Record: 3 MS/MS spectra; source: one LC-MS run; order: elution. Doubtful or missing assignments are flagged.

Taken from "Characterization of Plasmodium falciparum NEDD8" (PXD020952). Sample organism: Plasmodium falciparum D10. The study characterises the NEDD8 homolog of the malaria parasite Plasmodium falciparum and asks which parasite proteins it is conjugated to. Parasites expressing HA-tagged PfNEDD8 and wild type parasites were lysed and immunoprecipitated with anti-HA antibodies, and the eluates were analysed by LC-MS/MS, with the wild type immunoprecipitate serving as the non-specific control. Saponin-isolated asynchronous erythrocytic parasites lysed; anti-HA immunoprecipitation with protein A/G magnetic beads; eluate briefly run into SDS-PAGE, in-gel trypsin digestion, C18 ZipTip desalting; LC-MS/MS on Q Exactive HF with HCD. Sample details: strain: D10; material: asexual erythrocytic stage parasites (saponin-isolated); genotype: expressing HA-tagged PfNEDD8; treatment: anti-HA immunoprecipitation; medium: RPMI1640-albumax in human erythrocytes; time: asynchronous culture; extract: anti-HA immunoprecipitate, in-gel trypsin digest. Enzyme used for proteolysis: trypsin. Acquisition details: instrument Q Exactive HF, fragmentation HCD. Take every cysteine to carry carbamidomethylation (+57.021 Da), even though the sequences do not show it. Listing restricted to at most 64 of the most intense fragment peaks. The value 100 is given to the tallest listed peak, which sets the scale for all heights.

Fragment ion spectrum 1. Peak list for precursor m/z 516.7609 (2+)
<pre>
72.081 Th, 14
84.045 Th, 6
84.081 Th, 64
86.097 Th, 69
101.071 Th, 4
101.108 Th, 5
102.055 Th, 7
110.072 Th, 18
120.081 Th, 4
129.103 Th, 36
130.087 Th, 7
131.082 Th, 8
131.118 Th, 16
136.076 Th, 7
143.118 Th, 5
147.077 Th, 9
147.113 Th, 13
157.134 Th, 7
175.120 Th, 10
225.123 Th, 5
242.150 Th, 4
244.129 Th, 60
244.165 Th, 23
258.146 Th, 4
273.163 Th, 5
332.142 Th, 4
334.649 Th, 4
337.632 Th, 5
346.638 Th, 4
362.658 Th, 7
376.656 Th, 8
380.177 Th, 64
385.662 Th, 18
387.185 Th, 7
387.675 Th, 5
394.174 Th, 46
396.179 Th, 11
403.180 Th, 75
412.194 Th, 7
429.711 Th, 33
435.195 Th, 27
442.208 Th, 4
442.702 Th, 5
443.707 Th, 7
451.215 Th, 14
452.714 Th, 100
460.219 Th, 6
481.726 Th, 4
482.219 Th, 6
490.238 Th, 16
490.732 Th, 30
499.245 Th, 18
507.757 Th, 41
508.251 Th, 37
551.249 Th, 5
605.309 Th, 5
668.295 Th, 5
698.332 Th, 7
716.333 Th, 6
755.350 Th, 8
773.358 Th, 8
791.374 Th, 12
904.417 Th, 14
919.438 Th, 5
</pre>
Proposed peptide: LQGEIAHVK and a calcium ion in place of two protons (+37.947 Da), position not fixed by the fragments
Posterior probability: 90%
Source protein: Keratin, type II cytoskeletal 2 epidermal (KRT2, P35908)
Protein positions: 406-414
Neutral mass: 1031.507 Da
Labelled peaks: 72.081 (Imm-V), 84.045 (Imm-Q-NH3), 84.081 (Imm-K-NH3), 86.097 (Imm-L/I), 101.071 (Imm-Q), 101.108 (Imm-K), 110.072 (Imm-H), 129.103 (y1-H2O+), 130.087 (y1-NH3+), 147.113 (y1+), 225.123 (b2-NH3+), 242.150 (b2+), 385.662 (b7-NH3++), 387.185 (y7-H2O++), 387.675 (y7-NH3++), 394.174 (b7++), 435.195 (b8-NH3++), 443.707 (b8++), 451.215 (y8-H2O++), 460.219 (y8++), 507.757 (parent-H2O++), 508.251 (parent-NH3++), 716.333 (y6-H2O+), 773.358 (y7-H2O+), 791.374 (y7+), 919.438 (y8+)

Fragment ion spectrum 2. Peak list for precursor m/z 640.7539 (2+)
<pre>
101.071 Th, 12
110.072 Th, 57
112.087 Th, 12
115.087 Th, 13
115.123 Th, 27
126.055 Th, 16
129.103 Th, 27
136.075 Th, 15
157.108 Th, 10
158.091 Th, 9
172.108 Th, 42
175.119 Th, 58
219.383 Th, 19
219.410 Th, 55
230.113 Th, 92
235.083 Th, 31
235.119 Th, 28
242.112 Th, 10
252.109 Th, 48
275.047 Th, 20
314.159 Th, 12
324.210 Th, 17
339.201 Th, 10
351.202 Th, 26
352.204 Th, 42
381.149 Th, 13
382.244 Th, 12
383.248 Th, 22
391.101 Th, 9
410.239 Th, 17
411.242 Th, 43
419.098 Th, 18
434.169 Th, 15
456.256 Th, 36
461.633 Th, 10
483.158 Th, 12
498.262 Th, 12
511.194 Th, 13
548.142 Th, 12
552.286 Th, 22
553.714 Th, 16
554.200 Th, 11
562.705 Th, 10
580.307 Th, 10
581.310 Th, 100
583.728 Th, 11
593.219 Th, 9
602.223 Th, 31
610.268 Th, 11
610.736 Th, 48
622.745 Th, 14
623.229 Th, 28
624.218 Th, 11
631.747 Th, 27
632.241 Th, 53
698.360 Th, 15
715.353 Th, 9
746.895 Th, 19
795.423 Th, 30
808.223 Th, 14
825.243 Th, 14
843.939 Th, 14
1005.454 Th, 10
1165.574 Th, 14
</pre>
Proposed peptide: NHEEEMNALR + a calcium ion in place of two protons (+37.947 Da) (site open)
Posterior probability: 90%
Neutral mass: 1279.493 Da
Labelled peaks: 110.072 (Imm-H), 112.087 (Imm-R-NH3), 157.108 (y1-H2O+), 158.091 (y1-NH3+), 175.119 (y1+), 235.083 (b2-NH3+), 252.109 (b2+), 381.149 (b3+), 456.256 (y4-NH3+), 461.633 (b7++), 548.142 (b4+), 583.728 (y9++), 631.747 (parent-H2O++), 632.241 (parent-NH3++), 715.353 (y6-H2O+), 808.223 (b6+)

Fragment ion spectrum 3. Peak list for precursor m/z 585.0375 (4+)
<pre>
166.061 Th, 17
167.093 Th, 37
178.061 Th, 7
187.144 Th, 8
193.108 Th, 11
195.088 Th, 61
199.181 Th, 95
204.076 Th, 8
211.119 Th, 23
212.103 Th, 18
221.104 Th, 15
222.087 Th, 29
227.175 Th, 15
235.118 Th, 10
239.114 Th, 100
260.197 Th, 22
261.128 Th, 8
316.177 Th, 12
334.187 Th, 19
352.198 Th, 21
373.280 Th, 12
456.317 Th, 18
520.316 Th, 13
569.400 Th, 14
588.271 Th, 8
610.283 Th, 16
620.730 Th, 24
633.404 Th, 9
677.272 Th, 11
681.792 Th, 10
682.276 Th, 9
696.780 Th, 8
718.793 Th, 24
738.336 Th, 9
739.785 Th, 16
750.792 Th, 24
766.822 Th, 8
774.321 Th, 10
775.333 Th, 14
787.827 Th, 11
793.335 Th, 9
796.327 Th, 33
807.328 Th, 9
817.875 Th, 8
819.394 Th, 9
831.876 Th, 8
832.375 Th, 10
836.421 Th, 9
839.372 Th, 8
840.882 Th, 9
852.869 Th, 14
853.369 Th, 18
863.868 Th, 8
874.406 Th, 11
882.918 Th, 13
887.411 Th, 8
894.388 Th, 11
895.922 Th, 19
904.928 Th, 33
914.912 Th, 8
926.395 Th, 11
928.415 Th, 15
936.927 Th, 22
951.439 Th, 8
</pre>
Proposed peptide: IITHPNFNGNTLDNDIM[Oxidation]LIK + a calcium ion in place of two protons (+37.947 Da) (site open)
Posterior probability: 40%
Alternatives: something else (confidence 60%)
Neutral mass: 2336.121 Da
Labelled peaks: 187.144 (y3++), 199.181 (a2+), 227.175 (b2+), 260.197 (y2+), 334.187 (ITH-H2O internal), 352.198 (ITH internal), 373.280 (y3+), 456.317 (y4-CH4SO+), 520.316 (y4+), 569.400 (y5-CH4SO+), 633.404 (y5+), 836.421 (y7-CH4SO+), 852.869 (b15++), 853.369 (b15++ isotope), 904.928 (y16-CH4SO++), 928.415 (y16-NH3++), 936.927 (y16++)